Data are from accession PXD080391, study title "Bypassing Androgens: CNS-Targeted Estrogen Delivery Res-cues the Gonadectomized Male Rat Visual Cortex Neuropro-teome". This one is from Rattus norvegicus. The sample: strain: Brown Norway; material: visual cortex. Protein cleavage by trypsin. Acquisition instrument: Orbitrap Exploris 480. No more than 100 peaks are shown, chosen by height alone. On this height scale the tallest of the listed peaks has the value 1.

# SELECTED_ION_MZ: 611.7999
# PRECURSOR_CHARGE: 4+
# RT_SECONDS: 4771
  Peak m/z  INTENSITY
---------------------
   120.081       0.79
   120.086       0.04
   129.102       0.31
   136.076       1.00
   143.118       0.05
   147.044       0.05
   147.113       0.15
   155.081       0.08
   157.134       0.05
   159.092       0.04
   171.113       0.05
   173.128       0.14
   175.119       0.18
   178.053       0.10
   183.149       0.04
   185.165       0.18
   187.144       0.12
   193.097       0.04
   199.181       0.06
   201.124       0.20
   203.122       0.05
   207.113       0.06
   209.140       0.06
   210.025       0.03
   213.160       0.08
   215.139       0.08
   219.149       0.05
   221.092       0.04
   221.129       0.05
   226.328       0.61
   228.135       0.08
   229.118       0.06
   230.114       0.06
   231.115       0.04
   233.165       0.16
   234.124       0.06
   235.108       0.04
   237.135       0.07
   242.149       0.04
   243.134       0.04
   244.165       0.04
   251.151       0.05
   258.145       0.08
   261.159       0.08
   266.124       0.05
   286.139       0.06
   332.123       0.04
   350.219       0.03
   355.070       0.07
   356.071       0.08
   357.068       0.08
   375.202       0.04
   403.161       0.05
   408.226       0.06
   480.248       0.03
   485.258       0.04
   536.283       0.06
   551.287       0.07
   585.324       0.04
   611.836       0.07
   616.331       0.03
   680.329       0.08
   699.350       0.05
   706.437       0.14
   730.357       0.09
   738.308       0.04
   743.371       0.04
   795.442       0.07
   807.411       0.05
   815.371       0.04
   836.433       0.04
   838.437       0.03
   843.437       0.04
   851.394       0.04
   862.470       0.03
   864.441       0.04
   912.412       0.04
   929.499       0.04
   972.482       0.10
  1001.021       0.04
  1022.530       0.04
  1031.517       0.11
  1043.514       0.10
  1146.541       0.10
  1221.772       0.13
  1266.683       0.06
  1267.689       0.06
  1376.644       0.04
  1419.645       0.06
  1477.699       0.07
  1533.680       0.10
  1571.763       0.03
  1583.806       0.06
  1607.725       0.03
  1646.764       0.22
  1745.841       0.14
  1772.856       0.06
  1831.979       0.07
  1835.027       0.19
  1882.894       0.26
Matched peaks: y1+ +R = 175.119, y7+ = 1031.517, y8+ +D = 1146.541, y11+ +ASD = 1419.645, y12+ +N = 1533.680, y13+ +I = 1646.764, y14+ +V = 1745.841, y15+ +H = 1882.894, b2+ +YG = 221.092, b6+ = 699.350, y13-NH3++ = 815.371, a2+ = 193.097, int(GDI) = 286.139, int(LHV) = 350.219, imm(Y) = 136.076, imm(W) = 159.092
Ranking:
#1 YGDILHVINASDDEWWQARR | 99%
Formula: C109H158N32O33
Calculated mass: 2443.1669 Da
Precursor mass error: +1.5 ppm
Bonds covered: 9 of 19
Organism: Rattus norvegicus
Observed mass: 2443.170 Da
Residues the ladder does not order: Y1-G2, D3-L5, A10-D12, E14-R19